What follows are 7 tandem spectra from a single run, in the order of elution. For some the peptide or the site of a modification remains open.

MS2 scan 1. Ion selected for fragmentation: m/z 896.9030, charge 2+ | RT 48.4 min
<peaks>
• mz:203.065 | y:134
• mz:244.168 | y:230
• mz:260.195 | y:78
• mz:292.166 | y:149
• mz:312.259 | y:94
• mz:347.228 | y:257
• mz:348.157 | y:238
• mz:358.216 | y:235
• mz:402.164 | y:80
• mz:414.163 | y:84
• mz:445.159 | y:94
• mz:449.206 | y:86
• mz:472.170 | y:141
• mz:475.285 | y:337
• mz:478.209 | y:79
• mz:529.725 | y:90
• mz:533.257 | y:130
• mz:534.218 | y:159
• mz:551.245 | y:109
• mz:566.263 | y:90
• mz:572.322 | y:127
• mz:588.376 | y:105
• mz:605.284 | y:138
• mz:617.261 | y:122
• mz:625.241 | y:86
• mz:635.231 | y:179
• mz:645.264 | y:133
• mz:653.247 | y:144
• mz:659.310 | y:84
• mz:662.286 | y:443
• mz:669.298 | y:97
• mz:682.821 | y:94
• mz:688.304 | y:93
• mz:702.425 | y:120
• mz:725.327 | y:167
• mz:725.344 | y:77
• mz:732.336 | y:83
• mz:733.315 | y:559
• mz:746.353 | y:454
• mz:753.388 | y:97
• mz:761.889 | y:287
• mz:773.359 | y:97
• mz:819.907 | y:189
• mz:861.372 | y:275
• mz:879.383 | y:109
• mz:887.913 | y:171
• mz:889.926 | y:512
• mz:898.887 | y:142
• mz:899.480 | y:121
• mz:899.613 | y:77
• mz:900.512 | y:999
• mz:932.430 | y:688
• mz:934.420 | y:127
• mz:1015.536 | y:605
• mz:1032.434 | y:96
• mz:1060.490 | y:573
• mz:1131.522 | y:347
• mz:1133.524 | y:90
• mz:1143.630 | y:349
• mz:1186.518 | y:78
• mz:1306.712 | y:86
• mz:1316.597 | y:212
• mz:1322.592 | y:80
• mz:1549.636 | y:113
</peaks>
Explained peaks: 244.168: y2, 348.157: b3, 534.218: b5, 566.263: y9^2, 645.264: b6-NH3, 662.286: b6, 733.315: b7, 746.353: y6, 861.372: b8, 887.913: precursor-H2O^2, 932.430: y7, 1060.490: y8, 1131.522: y9, 1316.597: y11, 1549.636: b13
Candidate: AFEEGQAQWDC[Propionamide]VNPK
Estimated confidence: confident, 99%
Also possible: -
PTMs: propionamide on C11
Molecular formula: C78H113N21O26S
Explained intensity: 37%
Cleavages seen: 8 of 14
From protein: Copine-7 (CPNE7, Q9UBL6)

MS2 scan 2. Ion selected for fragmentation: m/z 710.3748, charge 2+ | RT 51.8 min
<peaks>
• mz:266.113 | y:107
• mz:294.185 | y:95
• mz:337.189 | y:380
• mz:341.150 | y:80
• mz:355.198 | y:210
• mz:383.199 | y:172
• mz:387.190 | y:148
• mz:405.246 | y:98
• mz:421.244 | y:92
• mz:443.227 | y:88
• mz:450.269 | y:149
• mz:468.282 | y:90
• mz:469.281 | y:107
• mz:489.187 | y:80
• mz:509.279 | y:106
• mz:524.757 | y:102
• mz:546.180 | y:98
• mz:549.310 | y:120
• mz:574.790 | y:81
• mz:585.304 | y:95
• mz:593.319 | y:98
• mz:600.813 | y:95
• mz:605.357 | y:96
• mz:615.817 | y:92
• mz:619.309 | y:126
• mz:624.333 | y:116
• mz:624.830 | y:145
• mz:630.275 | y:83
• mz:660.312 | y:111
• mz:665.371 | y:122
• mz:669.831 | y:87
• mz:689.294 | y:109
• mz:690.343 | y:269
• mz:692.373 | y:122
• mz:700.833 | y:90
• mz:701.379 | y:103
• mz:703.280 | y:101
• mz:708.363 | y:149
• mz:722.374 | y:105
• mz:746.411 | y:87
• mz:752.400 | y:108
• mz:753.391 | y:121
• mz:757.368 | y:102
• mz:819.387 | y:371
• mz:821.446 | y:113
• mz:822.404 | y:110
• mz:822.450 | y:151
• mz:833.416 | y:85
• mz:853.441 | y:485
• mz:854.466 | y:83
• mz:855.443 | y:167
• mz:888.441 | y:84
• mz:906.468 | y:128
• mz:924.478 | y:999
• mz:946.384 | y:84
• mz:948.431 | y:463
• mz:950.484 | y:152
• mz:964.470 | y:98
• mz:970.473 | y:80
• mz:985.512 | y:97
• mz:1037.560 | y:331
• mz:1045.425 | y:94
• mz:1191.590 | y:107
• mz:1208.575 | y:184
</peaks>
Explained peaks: 266.113: b3-H2O, 294.185: y2, 355.198: a4, 383.199: b4, 450.269: y4, 549.310: b6-H2O, 665.371: y7, 701.379: precursor-H2O^2, 752.400: y8, 853.441: y9, 906.468: y10-H2O, 924.478: y10, 970.473: b11, 1037.560: y11
Candidate: EGPVLATSSGAGVFK
Estimated confidence: confident, 99%
Also possible: -
PTMs: none
Molecular formula: C63H102N16O21
Explained intensity: 33%
Cleavages seen: 7 of 14
From protein: Serine/threonine-protein kinase WNK1 (WNK1, Q9H4A3)
Likely interfering peptide: IVFLEEASQQEK/2 at m/z 710.88, with 619.309: y5, 690.343: y6, 819.387: y7, 948.431: y8, 1208.575: y10

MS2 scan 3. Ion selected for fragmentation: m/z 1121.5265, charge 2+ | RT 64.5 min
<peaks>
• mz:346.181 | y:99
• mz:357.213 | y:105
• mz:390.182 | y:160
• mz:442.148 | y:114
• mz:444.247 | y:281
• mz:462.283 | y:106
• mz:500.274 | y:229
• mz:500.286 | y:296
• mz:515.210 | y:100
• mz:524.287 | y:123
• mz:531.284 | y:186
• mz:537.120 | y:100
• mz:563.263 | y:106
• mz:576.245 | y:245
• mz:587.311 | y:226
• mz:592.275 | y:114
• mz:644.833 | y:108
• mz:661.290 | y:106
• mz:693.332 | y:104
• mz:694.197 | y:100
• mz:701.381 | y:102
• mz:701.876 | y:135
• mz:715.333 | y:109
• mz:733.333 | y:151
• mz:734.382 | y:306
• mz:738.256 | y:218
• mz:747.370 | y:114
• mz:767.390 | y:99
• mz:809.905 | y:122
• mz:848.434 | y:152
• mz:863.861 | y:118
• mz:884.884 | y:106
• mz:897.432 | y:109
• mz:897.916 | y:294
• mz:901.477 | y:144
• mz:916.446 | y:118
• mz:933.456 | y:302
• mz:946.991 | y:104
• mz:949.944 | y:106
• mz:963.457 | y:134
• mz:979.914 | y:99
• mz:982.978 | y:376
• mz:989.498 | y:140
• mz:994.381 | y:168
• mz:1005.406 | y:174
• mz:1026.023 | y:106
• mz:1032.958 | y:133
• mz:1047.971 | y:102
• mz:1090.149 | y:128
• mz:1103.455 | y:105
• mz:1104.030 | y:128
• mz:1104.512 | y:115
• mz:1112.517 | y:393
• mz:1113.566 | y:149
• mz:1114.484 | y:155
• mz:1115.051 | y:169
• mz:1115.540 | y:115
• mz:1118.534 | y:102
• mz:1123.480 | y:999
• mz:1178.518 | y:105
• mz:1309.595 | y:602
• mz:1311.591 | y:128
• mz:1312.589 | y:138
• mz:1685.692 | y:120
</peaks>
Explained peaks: 357.213: int ASVV, 444.247: b5, 500.286: y4, 531.284: b6, 587.311: y5, 715.333: b8-H2O, 733.333: b8, 734.382: y6, 848.434: y7, 933.456: b10, 963.457: y8, 1104.512: y10-NH3, 1112.517: precursor-H2O^2, 1309.595: y12
Candidate: SASVVSSDSISTSADNFSPDLR
Estimated confidence: probable, 90%
Also possible: -
PTMs: none
Molecular formula: C92H148N26O39
Explained intensity: 31%
Cleavages seen: 9 of 21
From protein: Phosphatidylinositol-3,5-bisphosphate 3-phosphatase MTMR2 (MTMR2, Q13614)

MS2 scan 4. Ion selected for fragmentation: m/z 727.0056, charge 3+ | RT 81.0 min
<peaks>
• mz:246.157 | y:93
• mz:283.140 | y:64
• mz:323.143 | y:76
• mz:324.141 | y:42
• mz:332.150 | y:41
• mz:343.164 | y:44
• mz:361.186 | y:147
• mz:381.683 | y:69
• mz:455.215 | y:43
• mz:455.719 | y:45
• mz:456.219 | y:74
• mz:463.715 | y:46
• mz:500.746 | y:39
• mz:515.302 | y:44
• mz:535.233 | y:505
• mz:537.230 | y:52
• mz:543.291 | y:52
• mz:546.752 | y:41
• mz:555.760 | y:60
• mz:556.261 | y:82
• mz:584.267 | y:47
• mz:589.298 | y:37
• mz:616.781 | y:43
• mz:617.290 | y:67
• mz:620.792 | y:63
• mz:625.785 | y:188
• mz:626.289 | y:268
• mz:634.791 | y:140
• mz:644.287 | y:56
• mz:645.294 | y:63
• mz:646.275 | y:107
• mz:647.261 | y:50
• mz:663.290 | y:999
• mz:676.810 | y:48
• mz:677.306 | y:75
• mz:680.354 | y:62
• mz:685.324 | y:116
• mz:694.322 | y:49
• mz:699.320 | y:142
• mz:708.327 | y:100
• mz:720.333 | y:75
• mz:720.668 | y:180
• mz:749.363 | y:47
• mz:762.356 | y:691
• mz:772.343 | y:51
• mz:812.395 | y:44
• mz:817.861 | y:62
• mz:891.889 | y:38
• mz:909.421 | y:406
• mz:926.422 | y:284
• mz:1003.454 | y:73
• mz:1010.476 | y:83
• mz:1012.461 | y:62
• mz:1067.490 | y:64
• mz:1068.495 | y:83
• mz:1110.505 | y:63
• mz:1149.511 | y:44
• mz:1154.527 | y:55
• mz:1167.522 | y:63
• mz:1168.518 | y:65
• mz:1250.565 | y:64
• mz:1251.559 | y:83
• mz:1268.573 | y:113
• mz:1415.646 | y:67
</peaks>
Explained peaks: 455.215: y8^2, 455.719: y8^2 isotope, 535.233: b5, 677.306: y5-NH3, 694.322: y5, 909.421: y8, 1010.476: y9, 1067.490: y10, 1068.495: y10 isotope
Candidate: [Gln->pyro-Glu]-QASQHHGASPGAGTSAGC[Propionamide]PFEK
Estimated confidence: possible, 60%
Also possible: something else, possible, 40%
Likely interfering peptide: GPQLFHMDPSGTFVQC[Propionamide]DAR/3 at m/z 726.34, with 246.157: y2, 361.186: y3, 663.290: y5, 680.354: b6, 926.422: b8, 1415.646: b13

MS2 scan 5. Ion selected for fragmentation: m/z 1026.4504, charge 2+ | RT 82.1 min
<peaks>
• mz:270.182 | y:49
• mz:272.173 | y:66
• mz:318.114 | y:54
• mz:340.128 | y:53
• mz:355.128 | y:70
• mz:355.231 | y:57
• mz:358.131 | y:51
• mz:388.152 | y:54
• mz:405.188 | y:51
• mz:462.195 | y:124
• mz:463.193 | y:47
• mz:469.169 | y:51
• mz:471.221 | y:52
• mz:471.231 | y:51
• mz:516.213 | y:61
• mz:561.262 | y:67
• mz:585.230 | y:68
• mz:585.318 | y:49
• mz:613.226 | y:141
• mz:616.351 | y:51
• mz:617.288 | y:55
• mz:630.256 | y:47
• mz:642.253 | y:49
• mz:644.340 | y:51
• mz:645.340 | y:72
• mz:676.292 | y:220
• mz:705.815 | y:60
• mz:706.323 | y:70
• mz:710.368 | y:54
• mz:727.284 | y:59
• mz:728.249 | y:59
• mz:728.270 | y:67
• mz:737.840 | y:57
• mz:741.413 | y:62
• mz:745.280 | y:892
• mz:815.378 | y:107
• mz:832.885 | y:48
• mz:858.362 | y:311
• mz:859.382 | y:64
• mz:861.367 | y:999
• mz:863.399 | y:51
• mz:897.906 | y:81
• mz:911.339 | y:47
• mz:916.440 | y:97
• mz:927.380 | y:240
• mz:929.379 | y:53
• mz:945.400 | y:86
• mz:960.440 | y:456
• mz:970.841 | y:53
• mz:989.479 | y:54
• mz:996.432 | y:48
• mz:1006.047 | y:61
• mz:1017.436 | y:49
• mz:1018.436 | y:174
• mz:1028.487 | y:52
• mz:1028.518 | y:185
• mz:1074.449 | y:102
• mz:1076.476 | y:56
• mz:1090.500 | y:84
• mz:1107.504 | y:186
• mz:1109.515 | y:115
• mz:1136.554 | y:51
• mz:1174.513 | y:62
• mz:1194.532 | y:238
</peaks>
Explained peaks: 388.152: b3, 462.195: y4, 471.221: int QNDL, 516.213: b4, 561.262: y5, 613.226: b5-NH3, 630.256: b5, 676.292: y6, 728.249: b6-NH3, 745.280: b6, 832.885: y15^2, 858.362: b7, 861.367: y8, 927.380: b8-H2O, 945.400: b8, 960.440: y9, 1017.436: precursor-H2O^2, 1074.449: b9-H2O, 1090.500: y10-NH3, 1107.504: y10, 1174.513: b10-NH3, 1194.532: y11
Candidate: [Gln->pyro-Glu]-QFEQNDLSFVGQDVDGDR
Estimated confidence: confident, 99%
Also possible: -
PTMs: cyclisation to pyroglutamate on the N-terminus
Molecular formula: C87H126N24O34
Explained intensity: 62%
Cleavages seen: 11 of 17
From protein: CTP synthase 2 (CTPS2, Q9NRF8)

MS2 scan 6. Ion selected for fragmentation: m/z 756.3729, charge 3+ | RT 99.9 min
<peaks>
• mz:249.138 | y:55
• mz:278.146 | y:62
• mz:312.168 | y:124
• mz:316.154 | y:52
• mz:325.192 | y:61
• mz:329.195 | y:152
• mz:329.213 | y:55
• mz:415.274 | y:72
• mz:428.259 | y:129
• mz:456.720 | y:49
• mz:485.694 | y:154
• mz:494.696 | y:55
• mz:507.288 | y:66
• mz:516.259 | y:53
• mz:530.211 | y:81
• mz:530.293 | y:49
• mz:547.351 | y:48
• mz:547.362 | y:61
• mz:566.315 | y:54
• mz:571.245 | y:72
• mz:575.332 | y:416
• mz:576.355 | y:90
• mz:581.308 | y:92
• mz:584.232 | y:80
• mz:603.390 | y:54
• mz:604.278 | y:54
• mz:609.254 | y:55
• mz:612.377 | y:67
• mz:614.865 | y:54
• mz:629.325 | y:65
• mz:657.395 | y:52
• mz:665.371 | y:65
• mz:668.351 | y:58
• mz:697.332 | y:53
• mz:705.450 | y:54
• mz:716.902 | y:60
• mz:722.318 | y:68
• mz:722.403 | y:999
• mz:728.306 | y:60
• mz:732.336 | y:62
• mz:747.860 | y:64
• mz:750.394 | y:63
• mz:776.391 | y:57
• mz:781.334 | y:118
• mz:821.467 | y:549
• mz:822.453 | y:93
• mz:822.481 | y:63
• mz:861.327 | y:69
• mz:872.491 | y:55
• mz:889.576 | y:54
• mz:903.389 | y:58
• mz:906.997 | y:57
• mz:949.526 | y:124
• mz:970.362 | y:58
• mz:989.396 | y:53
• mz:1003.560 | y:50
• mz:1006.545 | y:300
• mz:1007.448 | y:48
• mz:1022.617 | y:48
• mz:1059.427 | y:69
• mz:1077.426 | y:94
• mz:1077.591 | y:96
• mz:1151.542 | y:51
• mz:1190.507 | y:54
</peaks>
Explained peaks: 312.168: y3-NH3, 329.195: y3, 428.259: y4, 575.332: y5, 722.403: y6, 821.467: y7, 949.526: y8, 1006.545: y9, 1059.427: b9-H2O, 1077.426: b9, 1077.591: y10, 1190.507: b10
Candidate: YDAFC[Propionamide]FTSALAGQVFFVPGR
Estimated confidence: probable, 90%
Also possible: -
PTMs: propionamide on C5
Molecular formula: C107H151N25O28S
Explained intensity: 48%
Cleavages seen: 9 of 19
From protein: Hyaluronan and proteoglycan link protein 2 (HAPLN2, Q9GZV7)

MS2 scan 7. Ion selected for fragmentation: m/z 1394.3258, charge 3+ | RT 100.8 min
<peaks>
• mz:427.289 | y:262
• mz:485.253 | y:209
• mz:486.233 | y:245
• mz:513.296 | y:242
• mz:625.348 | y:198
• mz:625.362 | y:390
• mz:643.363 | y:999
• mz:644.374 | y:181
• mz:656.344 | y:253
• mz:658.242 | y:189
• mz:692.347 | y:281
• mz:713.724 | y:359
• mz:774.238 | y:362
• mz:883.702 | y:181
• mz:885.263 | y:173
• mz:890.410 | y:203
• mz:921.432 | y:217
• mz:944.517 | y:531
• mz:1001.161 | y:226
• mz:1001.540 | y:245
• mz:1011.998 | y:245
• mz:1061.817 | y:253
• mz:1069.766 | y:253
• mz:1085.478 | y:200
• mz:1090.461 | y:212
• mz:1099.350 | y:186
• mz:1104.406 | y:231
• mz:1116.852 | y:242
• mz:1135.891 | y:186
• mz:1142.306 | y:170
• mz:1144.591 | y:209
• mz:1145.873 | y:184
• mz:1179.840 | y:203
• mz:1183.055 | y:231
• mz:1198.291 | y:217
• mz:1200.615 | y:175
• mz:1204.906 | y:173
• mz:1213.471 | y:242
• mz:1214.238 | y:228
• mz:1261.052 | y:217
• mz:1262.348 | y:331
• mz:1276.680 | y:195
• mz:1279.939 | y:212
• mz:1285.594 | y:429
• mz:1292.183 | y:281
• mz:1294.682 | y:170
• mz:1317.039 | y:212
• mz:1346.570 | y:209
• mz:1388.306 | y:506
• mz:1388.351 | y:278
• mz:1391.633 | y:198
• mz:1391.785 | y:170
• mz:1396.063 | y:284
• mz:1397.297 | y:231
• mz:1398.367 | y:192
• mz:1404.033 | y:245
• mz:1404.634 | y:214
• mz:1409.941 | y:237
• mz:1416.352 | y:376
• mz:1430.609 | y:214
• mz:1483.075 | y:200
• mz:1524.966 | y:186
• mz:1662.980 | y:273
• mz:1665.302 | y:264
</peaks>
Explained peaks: 427.289: b4, 485.253: y3, 625.362: b6-H2O, 643.363: b6, 944.517: b9, 1001.540: b10, 1388.306: precursor-H2O^3
Candidate: LTIVDTPGFGDAVNNTEC[Propionamide]WKPITDYVDQQFEQYFR
Estimated confidence: possible, 60%
Also possible: something else, possible, 40%

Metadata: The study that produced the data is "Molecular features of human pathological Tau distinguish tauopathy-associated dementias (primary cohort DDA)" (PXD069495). Sample: Homo sapiens. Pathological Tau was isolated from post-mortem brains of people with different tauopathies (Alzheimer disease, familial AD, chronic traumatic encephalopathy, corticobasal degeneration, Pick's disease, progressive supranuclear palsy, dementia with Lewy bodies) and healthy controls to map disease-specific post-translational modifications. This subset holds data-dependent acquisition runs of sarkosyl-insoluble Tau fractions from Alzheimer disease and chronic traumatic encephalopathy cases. Protein digestion was performed with trypsin. Source instrument: timsTOF Pro.